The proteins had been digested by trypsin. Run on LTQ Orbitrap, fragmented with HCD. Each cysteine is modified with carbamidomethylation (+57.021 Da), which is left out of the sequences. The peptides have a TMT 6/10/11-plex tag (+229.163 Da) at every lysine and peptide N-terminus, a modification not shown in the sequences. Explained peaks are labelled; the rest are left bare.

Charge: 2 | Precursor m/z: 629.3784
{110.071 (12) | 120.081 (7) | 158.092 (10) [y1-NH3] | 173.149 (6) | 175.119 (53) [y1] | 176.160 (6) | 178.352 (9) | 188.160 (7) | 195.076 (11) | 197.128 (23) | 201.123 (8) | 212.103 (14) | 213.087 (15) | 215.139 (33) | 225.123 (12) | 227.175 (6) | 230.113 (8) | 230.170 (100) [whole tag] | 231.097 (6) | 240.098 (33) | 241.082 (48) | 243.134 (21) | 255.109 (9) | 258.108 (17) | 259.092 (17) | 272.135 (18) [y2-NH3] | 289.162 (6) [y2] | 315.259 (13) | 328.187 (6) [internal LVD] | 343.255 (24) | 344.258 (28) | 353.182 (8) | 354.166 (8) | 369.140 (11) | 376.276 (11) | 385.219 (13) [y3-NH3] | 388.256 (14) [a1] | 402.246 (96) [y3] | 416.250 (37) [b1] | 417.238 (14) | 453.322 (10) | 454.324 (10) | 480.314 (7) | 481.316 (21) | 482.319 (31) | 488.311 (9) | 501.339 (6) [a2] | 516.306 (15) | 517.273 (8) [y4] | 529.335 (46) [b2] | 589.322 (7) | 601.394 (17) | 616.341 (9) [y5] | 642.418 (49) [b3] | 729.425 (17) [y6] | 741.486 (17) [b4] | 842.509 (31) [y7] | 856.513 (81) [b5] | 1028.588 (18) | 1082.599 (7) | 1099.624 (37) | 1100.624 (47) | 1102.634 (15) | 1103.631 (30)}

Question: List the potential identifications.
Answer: WLLVDLNR [almost certain, 99%]